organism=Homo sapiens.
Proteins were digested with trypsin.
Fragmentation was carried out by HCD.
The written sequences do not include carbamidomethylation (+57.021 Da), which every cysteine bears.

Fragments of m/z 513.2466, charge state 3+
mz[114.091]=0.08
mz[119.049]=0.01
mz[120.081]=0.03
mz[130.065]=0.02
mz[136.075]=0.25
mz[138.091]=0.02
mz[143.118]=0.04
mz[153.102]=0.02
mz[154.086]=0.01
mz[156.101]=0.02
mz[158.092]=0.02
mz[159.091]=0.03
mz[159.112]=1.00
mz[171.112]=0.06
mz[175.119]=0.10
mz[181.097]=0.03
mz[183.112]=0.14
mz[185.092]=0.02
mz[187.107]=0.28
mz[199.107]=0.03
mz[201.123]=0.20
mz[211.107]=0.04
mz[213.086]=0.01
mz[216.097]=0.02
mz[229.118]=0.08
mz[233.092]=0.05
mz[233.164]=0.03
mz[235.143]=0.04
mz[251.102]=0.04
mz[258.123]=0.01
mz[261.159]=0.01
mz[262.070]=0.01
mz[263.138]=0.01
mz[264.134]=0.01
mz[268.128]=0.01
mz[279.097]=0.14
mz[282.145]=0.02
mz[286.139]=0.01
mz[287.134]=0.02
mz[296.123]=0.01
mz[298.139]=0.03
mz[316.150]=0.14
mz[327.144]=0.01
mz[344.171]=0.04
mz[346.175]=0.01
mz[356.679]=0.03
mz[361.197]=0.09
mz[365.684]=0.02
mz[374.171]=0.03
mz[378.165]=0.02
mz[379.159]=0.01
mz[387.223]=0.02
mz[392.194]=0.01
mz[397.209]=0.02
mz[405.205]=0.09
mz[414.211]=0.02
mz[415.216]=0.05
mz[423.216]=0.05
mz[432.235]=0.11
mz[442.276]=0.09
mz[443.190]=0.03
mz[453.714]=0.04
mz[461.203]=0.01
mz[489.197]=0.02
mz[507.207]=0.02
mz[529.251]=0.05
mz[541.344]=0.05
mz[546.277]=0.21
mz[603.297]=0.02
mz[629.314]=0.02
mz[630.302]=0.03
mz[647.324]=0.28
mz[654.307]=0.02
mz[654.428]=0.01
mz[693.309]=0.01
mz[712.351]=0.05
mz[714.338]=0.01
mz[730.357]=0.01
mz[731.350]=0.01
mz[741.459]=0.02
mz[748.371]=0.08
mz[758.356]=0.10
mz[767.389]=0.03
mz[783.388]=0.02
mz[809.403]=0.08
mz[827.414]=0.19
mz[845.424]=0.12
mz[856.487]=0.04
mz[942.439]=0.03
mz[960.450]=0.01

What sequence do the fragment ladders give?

At charge 3+, a precursor m/z of 513.2466 gives a neutral mass of 1536.718 Da.

The y series goes from the C-terminus, and its starting value is water plus a proton (19.018):
y1 175.119: +156.101 = R
y2 361.197: +186.078 = W
y3 432.235: +71.038 = A
y4 546.277: +114.042 = N
y5 647.324: +101.047 = T
y6 748.371: +101.047 = T
y7 845.424: +97.053 = P
y8 960.450: +115.026 = D
From the final y ion to the whole peptide (MH+): 577.28 = a stretch of undetermined residues

b ladder (N-terminus first), start = proton (1.007):
b2 187.107: +186.100 = a gap that may be S + V (this step gives no order)
b3 316.150: +129.043 = E
b4 415.216: +99.066 = V
b6 693.309: +278.093 = a gap that may be D + Y, or F + M, or M + M(+15.99) (this step gives no order)

b 415.216 plus y 960.450 differs from the neutral mass plus two protons by 163.07 = Y

So far the sequence reads [gap 186.100]EVYDPTTNAWR, with masses in place of the unread parts.

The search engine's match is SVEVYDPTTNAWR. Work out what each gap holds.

- SV: calculated 186.100, observed 186.100
Total: 1536.721 Da calculated, 1536.718 Da from the precursor.

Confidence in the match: confident, 99%
Ion assignments:
- 136.075: imm Y
- 158.092: y(1)-NH3+
- 159.091: imm W
- 159.112: a(2)+
- 171.112: int(PT-CO)
- 175.119: y(1)+
- 181.097: int(PT-H2O)
- 185.092: int(DP-CO)
- 187.107: b(2)+
- 199.107: int(PT)
- 201.123: int(VE-CO)
- 211.107: int(VE-H2O)
- 213.086: int(DP)
- 216.097: int(TN)
- 229.118: int(VE)
- 235.143: int(VY-CO)
- 251.102: int(YD-CO)
- 258.123: int(AW)
- 263.138: int(VY)
- 279.097: int(YD)
- 287.134: int(TNA)
- 298.139: b(3)-H2O+
- 316.150: b(3)+
- 344.171: y(2)-NH3+
- 361.197: y(2)+
- 365.684: y(6)-H2O++
- 378.165: int(VYD)
- 387.223: a(4)+
- 397.209: b(4)-H2O+
- 414.211: y(7)-H2O++
- 415.216: b(4)+
- 423.216: y(7)++
- 432.235: y(3)+
- 507.207: int(EVYD)
- 529.251: y(4)-NH3+
- 546.277: y(4)+
- 629.314: y(5)-H2O+
- 630.302: y(5)-NH3+
- 647.324: y(5)+
- 693.309: b(6)+
- 730.357: y(6)-H2O+
- 731.350: y(6)-NH3+
- 748.371: y(6)+
- 827.414: y(7)-H2O+
- 845.424: y(7)+
- 942.439: y(8)-H2O+
- 960.450: y(8)+